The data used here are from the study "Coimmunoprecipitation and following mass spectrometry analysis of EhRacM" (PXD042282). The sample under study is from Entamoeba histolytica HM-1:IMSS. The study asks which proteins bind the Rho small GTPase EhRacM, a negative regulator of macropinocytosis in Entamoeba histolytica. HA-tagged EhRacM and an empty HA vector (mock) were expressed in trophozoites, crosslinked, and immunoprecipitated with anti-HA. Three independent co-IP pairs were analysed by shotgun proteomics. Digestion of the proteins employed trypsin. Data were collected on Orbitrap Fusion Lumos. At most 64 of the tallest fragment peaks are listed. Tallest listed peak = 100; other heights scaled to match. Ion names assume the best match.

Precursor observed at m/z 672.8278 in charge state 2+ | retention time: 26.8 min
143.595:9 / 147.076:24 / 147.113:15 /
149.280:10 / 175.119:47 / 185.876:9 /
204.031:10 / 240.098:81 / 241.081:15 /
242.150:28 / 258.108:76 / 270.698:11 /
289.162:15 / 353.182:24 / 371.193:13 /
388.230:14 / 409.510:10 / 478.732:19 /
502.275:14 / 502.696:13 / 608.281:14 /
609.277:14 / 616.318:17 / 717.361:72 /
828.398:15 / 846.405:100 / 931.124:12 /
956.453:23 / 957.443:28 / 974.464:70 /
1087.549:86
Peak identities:
y1 175.12
b2-H2O 240.10
b2-NH3 241.08
QL internal 242.15
b2 258.11
y2 289.16
b3-H2O 353.18
b3 371.19
y3 388.23
y8-H2O 2+ 478.73
y4 502.28
y5 616.32
y6 717.36
y7-H2O 828.40
y7 846.41
y8-H2O 956.45
y8 974.46
y9 1087.55
Suggested sequence: EQLQETNNVNR
Confidence: 99%
Formula: C53H89N19O22
Calculated mass: 1343.6430 Da
Bonds covered: 9 of 10
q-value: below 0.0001
Observed mass: 1343.641 Da
Order taken from the database: E1-Q2